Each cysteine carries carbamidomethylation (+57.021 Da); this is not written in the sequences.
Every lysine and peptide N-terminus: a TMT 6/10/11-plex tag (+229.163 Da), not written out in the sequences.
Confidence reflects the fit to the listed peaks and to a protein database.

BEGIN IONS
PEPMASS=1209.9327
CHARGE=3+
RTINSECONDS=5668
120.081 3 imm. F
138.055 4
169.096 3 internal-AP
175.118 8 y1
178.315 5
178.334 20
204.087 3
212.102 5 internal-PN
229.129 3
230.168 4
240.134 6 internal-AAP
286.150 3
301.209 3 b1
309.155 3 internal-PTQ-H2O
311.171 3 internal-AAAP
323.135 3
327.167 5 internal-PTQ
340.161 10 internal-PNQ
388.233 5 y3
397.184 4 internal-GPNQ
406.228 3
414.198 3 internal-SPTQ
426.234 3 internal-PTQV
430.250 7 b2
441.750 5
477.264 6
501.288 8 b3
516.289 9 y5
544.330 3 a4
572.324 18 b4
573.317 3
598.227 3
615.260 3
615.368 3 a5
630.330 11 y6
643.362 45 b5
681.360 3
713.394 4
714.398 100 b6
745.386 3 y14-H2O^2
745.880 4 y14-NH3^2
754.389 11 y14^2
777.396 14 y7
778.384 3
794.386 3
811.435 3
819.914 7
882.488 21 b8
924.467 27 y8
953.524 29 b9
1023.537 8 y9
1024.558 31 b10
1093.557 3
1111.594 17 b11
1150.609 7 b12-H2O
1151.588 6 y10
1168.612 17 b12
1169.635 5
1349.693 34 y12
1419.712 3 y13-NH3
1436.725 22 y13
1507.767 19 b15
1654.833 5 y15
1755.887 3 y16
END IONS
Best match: AEAAAAPAAASGPNQMSFTFASPTQVFFNGANVR, 0.99
Elemental formula: C158[13C]4H244N43[15N]O49S
Calculated monoisotopic mass: 3626.7779 Da
Mass error: -0.5 ppm
Explained intensity: 85%
Bond coverage: 25 of 33
Source protein: ATP synthase F(1) complex subunit delta, mitochondrial (ATP5F1D, P30049)
Species: Homo sapiens

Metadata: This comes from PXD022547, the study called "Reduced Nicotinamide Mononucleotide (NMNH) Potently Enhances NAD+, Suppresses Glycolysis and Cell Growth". The biological material was derived from Homo sapiens. The sample: material: cultured cells. Cleaved with trypsin. The instrument in this experiment was Orbitrap Fusion Lumos; ions were fragmented by HCD.